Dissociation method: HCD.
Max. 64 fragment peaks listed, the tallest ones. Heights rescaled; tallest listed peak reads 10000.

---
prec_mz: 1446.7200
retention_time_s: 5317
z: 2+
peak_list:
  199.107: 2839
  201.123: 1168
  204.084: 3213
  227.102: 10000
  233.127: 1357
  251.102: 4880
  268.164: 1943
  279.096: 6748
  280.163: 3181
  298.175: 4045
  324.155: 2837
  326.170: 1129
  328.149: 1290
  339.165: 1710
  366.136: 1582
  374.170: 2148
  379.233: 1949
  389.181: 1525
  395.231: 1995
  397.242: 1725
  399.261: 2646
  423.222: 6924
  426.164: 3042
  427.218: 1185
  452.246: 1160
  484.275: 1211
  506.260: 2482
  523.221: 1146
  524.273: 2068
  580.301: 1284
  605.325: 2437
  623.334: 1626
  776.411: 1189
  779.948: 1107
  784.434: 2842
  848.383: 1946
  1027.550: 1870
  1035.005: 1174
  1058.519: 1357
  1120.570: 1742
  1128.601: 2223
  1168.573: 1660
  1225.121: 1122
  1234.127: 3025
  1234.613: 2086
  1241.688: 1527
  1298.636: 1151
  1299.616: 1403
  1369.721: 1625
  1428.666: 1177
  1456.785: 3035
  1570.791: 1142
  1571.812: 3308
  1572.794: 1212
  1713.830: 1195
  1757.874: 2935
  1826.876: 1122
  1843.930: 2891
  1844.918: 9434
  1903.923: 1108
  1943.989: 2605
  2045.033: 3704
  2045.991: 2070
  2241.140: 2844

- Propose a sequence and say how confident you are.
  DYFPEPVTVSWN(deam)SGALTSGVHTFPAVL
Posterior probability: 0.90
Also possible: none

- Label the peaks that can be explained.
  227.102 [int(PE)], 1844.918 [y18], 423.222 [int(PEPV)], 279.096 [b2], 251.102 [a2], 298.175 [int(PVT)], 2045.033 [y20], 1571.812 [y16], 280.163 [int(PVT-H2O)], 426.164 [b3], 1456.785 [y15], 1234.127 [y24^2+], 1757.874 [y17], 2241.140 [y22], 784.434 [y7], 199.107 [int(PE-CO)], 324.155 [int(PEP)], 399.261 [y4], 1943.989 [y19], 1128.601 [y11], 374.170 [int(FPE)], 524.273 [int(PEPVT)], 848.383 [b7], 268.164 [int(PAV)], 1027.550 [y10], 397.242 [int(PVTV)], 1369.721 [y14], 1241.688 [y12], 484.275 [int(PVTVS)], 427.218 [int(EPVT)], 201.123 [int(VT)], 1298.636 [y25-H2O^2+], 523.221 [b4], 326.170 [int(EPV)], 1225.121 [y24-H2O^2+], 1826.876 [y18-H2O]

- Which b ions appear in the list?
  b2, b3, b4 and b7.

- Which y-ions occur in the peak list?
  y4, y7, y10, y11, y12, y14, y15, y16, y17, y18, y19, y20, y22 and y24.

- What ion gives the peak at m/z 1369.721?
  The ion y14 accounts for m/z 1369.721: the last 14 residues (GALTSGVHTFPAVL), charge 1+.

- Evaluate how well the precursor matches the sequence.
  Computed m/z 1446.7082, giving +8.2 ppm error.